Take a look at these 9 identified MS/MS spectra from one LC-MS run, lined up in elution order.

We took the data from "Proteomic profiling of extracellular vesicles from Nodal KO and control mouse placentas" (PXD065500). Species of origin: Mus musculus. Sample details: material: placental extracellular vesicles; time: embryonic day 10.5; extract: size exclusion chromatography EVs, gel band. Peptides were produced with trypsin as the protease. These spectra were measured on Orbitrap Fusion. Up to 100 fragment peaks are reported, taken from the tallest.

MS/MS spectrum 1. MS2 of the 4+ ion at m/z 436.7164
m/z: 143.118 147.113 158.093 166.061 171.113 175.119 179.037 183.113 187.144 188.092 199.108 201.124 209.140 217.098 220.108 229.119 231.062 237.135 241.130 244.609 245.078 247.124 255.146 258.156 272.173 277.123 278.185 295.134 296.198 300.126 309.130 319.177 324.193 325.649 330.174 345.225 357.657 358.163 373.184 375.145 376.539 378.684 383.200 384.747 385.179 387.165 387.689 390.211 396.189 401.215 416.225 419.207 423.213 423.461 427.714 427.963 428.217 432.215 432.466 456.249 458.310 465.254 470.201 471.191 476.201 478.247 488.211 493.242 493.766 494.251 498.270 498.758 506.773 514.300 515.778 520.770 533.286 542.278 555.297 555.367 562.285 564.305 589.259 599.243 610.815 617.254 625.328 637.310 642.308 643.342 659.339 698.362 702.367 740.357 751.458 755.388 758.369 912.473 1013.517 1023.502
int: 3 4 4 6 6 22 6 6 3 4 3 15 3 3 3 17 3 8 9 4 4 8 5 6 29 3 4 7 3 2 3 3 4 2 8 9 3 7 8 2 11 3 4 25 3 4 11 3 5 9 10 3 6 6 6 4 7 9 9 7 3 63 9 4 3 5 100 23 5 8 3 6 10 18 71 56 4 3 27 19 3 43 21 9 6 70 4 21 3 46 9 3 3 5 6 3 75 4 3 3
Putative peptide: TRDDEPTC[+58.0055]GRPLGIR (90%)
Taxon: Mus musculus
Marked peaks:
- y1, 175.119
- y3, 345.225
- y4, 458.310
- y5, 555.367
- y5++, 278.185
- y7++, 384.747
- y8++, 465.254
- y9++, 515.778
- y10++, 564.305
- y10+++, 376.539
- b2, 258.156
- b3, 373.184
- b4, 488.211
- b4++, 244.609
- b5, 617.254
- b5++, 309.130
- b6++, 357.657
- y1-NH3, 158.093
- y7-NH3, 751.458
- y8-NH3, 912.473
- y9-NH3, 1013.517
- y9-H2O++, 506.773
- y10-H2O++, 555.297
- b2-NH3, 241.130
- b4-H2O, 470.201
- b5-H2O, 599.243
- b5-H2O++, 300.126
- a5, 589.259
- parent-H2O++++, 432.215
- internal LG-CO, 143.118
- internal LG, 171.113
- internal PT, 199.108
- internal DD, 231.062
- internal DE, 245.078
- internal C[+58.0055]GR, 375.145
- internal RDD, 387.165
- parent-H2O++++ iso1, 432.466

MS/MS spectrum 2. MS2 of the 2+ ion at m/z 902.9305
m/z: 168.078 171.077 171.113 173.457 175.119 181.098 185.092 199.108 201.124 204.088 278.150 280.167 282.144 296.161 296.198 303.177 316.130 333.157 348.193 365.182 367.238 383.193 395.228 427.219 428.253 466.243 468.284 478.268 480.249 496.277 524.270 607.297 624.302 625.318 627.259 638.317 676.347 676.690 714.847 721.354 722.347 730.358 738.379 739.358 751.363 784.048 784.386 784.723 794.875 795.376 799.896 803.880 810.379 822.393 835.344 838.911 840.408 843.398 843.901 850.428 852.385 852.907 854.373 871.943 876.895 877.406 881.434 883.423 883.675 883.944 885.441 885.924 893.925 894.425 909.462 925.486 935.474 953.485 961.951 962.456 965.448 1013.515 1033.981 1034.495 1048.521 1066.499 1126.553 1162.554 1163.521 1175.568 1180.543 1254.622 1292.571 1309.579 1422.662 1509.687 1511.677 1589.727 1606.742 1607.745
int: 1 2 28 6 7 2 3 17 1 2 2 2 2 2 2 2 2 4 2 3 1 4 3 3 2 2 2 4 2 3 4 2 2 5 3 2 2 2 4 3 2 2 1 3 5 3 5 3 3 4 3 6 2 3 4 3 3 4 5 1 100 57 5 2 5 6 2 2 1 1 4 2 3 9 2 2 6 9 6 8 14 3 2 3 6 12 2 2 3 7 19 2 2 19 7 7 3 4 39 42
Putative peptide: TPPSLENTLPQC[+58.0055]YQR (90%)
Taxon: Mus musculus
Marked peaks:
- y1, 175.119
- y2, 303.177
- y3, 466.243
- y4, 627.259
- y7, 965.448
- y8, 1066.499
- y9, 1180.543
- y10, 1309.579
- y11, 1422.662
- y12, 1509.687
- y13, 1606.742
- y13++, 803.880
- b2, 199.108
- b3, 296.161
- b4, 383.193
- b5, 496.277
- b6, 625.318
- b7, 739.358
- b8, 840.408
- b9, 953.485
- y6-NH3, 835.344
- y9-NH3, 1163.521
- y10-NH3, 1292.571
- y13-NH3, 1589.727
- y13-H2O++, 794.875
- y13-NH3++, 795.376
- y14-H2O++, 843.398
- y14-NH3++, 843.901
- b2-H2O, 181.098
- b3-H2O, 278.150
- b4-H2O, 365.182
- b5-H2O, 478.268
- b7-H2O, 721.354
- b7-NH3, 722.347
- b8-H2O, 822.393
- b9-H2O, 935.474
- a2, 171.113
- a5, 468.284
- a9, 925.486
- parent-H2O++, 893.925
- parent-NH3++, 894.425
- internal PS, 185.092
- internal SL, 201.124
- internal PPS, 282.144
- internal PPSL, 395.228
- internal PSLE, 427.219
- internal PPSLE, 524.270
- internal PPSLEN, 638.317
- y13 iso1, 1607.745

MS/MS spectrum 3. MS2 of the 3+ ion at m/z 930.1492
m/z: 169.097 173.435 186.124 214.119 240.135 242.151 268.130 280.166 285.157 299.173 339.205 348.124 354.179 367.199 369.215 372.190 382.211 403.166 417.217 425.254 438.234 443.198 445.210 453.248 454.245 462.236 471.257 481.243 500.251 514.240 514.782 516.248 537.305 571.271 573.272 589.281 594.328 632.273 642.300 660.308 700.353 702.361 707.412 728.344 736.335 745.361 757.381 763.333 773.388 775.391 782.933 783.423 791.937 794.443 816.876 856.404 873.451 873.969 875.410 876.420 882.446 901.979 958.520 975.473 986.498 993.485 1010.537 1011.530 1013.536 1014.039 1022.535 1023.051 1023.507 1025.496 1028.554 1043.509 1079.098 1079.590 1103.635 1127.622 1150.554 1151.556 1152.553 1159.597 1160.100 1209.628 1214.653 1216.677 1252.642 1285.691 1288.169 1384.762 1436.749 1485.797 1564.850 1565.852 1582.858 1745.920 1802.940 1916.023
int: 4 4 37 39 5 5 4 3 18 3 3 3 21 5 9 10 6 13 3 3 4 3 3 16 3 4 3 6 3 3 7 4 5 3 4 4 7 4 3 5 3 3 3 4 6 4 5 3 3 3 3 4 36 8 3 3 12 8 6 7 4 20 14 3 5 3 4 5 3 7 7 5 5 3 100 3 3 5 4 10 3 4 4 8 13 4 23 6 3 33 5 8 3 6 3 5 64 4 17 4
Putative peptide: NVASVC[+58.0055]LQIGYPTVASVPHSIINGYK (90%)
Taxon: Mus musculus
Marked peaks:
- y3, 367.199
- y4, 481.243
- y5, 594.328
- y6, 707.412
- y7, 794.443
- y9, 1028.554
- y9++, 514.782
- y10, 1127.622
- y11, 1214.653
- y12, 1285.691
- y13, 1384.762
- y14, 1485.797
- y15, 1582.858
- y15++, 791.937
- y16, 1745.920
- y17, 1802.940
- y17++, 901.979
- y18, 1916.023
- y18++, 958.520
- y20++, 1079.098
- y21++, 1159.597
- y23++, 1252.642
- y24++, 1288.169
- b2, 214.119
- b3, 285.157
- b4, 372.190
- b5, 471.257
- b6, 632.273
- b7, 745.361
- b9, 986.498
- b10, 1043.509
- y9-H2O, 1010.537
- y9-NH3, 1011.530
- y15-H2O, 1564.850
- y15-NH3, 1565.852
- y15-H2O++, 782.933
- y15-NH3++, 783.423
- y19-H2O++, 1013.536
- y19-NH3++, 1014.039
- b3-NH3, 268.130
- b4-H2O, 354.179
- b5-H2O, 453.248
- a2, 186.124
- internal LQ, 242.151
- internal QIG, 299.173
- internal SVC[+58.0055], 348.124
- internal PTVA, 369.215
- internal C[+58.0055]LQ, 403.166
- internal QIGY, 462.236
- internal C[+58.0055]LQI, 516.248
- b5-H2O iso1, 454.245
- y20++ iso1, 1079.590
- y21++ iso1, 1160.100

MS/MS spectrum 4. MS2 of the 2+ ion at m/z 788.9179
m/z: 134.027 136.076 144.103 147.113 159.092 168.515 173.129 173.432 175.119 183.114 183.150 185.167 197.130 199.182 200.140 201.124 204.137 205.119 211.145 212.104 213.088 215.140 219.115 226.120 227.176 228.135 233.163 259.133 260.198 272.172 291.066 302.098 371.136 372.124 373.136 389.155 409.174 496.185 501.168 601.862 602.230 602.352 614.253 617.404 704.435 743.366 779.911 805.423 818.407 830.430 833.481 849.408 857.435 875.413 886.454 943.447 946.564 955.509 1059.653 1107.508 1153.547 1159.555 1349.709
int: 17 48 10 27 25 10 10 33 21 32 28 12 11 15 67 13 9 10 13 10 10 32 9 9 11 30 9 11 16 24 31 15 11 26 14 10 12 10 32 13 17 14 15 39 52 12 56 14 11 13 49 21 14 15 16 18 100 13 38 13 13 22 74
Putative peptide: QVC[+58.0055]EIIESPLFLK (90%)
Taxon: Mus musculus
Marked peaks:
- y1, 147.113
- y2, 260.198
- y5, 617.404
- y6, 704.435
- y7, 833.481
- y8, 946.564
- y9, 1059.653
- y11, 1349.709
- b2, 228.135
- b3, 389.155
- b3-H2O, 371.136
- b3-NH3, 372.124
- b4-NH3, 501.168
- b5-NH3, 614.253
- b10-NH3, 1153.547
- a2, 200.140
- parent-H2O++, 779.911
- internal PL-CO, 183.150
- internal II-CO, 199.182
- internal PL, 211.145
- internal II, 227.176
- internal C[+58.0055]E, 291.066

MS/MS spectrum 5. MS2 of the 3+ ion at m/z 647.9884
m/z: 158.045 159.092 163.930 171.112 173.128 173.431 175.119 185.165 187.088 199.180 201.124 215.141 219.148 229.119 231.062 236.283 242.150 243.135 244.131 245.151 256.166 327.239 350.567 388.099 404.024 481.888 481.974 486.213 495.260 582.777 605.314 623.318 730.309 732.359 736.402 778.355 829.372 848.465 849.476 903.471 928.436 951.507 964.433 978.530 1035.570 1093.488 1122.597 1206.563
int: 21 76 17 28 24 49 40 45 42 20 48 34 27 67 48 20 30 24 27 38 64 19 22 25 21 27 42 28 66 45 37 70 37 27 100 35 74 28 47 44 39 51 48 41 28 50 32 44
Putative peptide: KYQDWGWEILQSFNK (90%)
Modified residues: none
Bond coverage: 6 of 14
Taxon: Mus musculus
Stretches of unproven order: K1-G6, S12-K15
Marked peaks:
- y4, 495.260
- y5, 623.318
- y6, 736.402
- y8, 978.530
- b6, 778.355
- b7, 964.433
- b8, 1093.488
- b9, 1206.563
- y2-NH3, 244.131
- imm. W, 159.092

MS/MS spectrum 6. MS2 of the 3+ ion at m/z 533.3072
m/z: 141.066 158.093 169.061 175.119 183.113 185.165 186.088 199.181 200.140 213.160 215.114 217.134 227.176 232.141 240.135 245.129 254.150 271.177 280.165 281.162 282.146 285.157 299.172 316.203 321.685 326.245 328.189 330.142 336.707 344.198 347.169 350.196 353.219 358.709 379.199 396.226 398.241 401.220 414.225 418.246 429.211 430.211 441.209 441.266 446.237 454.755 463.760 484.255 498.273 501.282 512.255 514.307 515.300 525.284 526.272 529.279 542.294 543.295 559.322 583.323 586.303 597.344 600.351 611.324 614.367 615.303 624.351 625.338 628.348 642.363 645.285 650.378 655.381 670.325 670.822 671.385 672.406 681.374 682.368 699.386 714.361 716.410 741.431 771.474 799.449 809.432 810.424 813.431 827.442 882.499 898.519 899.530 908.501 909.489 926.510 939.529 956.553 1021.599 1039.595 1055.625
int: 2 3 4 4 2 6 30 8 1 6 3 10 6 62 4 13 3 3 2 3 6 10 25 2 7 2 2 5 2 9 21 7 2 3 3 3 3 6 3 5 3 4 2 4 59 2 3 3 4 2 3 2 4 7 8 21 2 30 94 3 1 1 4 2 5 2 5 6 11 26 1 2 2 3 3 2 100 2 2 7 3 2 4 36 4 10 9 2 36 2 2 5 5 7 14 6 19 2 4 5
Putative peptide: QGIPFVGQVLLVDGR (99%)
Modified residues: none
Bond coverage: 13 of 14
Taxon: Mus musculus
Stretches of unproven order: Q1-G2
Marked peaks:
- y1, 175.119
- y2, 232.141
- y3, 347.169
- y4, 446.237
- y5, 559.322
- y5++, 280.165
- y6, 672.406
- y6++, 336.707
- y7, 771.474
- y8, 899.530
- y9, 956.553
- y10, 1055.625
- y12++, 650.378
- b2, 186.088
- b3, 299.172
- b4, 396.226
- b5, 543.295
- b6, 642.363
- b7, 699.386
- b8, 827.442
- b9, 926.510
- b10, 1039.595
- y2-NH3, 215.114
- y3-NH3, 330.142
- y4-NH3, 429.211
- y5-NH3, 542.294
- y6-NH3, 655.381
- y8-NH3, 882.499
- y8-H2O++, 441.266
- y9-NH3, 939.529
- b2-NH3, 169.061
- b3-H2O, 281.162
- b3-NH3, 282.146
- b4-NH3, 379.199
- b5-H2O, 525.284
- b5-NH3, 526.272
- b6-H2O, 624.351
- b6-NH3, 625.338
- b7-H2O, 681.374
- b8-H2O, 809.432
- b8-NH3, 810.424
- b9-H2O, 908.501
- b9-NH3, 909.489
- a2, 158.093
- a3, 271.177
- a5, 515.300
- a6, 614.367
- a7, 671.385
- a9, 898.519
- parent++, 799.449
- internal VL-CO, 185.165
- internal LL-CO, 199.181
- internal VL, 213.160
- internal PF-CO, 217.134
- internal LL, 227.176
- internal PF, 245.129
- internal VGQ, 285.157
- internal VLL, 326.245
- internal LVD, 328.189
- internal PFV, 344.198
- internal GQVL, 398.241
- internal PFVG, 401.220
- internal PFVGQ, 529.279
- internal PFVGQV, 628.348

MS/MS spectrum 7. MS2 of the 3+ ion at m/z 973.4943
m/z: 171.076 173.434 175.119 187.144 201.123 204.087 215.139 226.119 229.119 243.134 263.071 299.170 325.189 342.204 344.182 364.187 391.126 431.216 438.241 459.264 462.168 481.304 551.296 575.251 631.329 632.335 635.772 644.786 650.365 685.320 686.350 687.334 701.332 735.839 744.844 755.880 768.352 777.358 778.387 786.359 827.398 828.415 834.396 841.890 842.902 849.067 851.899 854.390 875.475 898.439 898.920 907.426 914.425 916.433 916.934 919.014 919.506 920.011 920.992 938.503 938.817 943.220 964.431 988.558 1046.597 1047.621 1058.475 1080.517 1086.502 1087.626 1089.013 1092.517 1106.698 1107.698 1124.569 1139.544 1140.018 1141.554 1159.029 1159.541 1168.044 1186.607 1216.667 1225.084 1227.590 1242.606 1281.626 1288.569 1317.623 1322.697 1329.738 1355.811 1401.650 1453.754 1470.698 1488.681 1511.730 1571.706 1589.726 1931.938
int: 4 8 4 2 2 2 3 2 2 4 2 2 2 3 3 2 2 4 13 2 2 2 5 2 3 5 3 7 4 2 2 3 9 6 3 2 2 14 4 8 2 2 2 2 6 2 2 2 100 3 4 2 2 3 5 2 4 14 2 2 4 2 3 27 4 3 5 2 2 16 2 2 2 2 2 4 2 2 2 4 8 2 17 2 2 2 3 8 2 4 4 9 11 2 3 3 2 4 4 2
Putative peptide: TC[+58.0055]QALAAHGFTELSTLEVLPQVYNVR (90%)
Taxon: Mus musculus
Marked peaks:
- y1, 175.119
- y4, 551.296
- y5, 650.365
- y7, 875.475
- y7++, 438.241
- y8, 988.558
- y9, 1087.626
- y10, 1216.667
- b2, 263.071
- b3, 391.126
- b4, 462.168
- b5, 575.251
- b8, 854.390
- b10, 1058.475
- b12, 1288.569
- b12++, 644.786
- b13, 1401.650
- b13++, 701.332
- b14, 1488.681
- b14++, 744.844
- b15, 1589.726
- b16++, 851.899
- b17++, 916.433
- b12-H2O++, 635.772
- b14-H2O++, 735.839
- b15-H2O, 1571.706
- b15-H2O++, 786.359
- b16-H2O++, 842.902
- b17-H2O++, 907.426
- internal TL-CO, 187.144
- internal LS, 201.123
- internal TL, 215.139
- internal PQ, 226.119
- internal EV, 229.119
- internal EL, 243.134
- internal PQV, 325.189
- internal LEV, 342.204
- internal TEL, 344.182
- internal TELS, 431.216
- b17++ iso1, 916.934

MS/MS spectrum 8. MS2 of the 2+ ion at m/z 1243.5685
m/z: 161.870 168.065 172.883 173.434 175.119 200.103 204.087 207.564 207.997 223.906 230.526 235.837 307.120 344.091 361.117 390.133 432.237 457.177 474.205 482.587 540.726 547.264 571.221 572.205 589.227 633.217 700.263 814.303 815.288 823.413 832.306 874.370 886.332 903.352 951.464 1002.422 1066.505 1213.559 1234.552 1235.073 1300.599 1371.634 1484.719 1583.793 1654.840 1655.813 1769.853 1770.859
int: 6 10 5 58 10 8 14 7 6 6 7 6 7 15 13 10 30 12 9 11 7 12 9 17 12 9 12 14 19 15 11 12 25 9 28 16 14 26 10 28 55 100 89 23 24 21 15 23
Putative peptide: QAC[+58.0055]LDQDAVIASFDQLYDAWR (90%)
Taxon: Mus musculus
Marked peaks:
- y1, 175.119
- y3, 432.237
- y4, 547.264
- y6, 823.413
- y7, 951.464
- y8, 1066.505
- y9, 1213.559
- y10, 1300.599
- y11, 1371.634
- y12, 1484.719
- y13, 1583.793
- y14, 1654.840
- y15, 1769.853
- b2, 200.103
- b3, 361.117
- b4, 474.205
- b5, 589.227
- b7, 832.306
- b8, 903.352
- b9, 1002.422
- b3-NH3, 344.091
- b4-NH3, 457.177
- b5-H2O, 571.221
- b5-NH3, 572.205
- b6-NH3, 700.263
- b7-H2O, 814.303
- b7-NH3, 815.288
- b8-NH3, 886.332
- parent-H2O++, 1234.552
- parent-NH3++, 1235.073
- internal C[+58.0055]LD, 390.133
- y15 iso1, 1770.859

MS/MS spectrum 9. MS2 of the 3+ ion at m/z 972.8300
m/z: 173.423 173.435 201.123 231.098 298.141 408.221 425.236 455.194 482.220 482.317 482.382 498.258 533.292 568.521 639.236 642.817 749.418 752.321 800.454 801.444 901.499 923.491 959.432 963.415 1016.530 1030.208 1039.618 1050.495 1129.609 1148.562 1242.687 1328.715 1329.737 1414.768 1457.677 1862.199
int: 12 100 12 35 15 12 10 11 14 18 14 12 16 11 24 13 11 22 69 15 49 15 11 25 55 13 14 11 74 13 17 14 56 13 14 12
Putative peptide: FMC[+58.0055]AQLPNPVLDSISIIDTPGILSGEK (90%)
Taxon: Mus musculus
Marked peaks:
- y5, 533.292
- y8, 800.454
- y9, 901.499
- y10, 1016.530
- y11, 1129.609
- y12, 1242.687
- y13, 1329.737
- b5, 639.236
- b6, 752.321
- b8, 963.415
- b13-NH3, 1457.677
- internal SI, 201.123
- internal PNPV, 408.221
- internal PVLD, 425.236
- y8 iso1, 801.444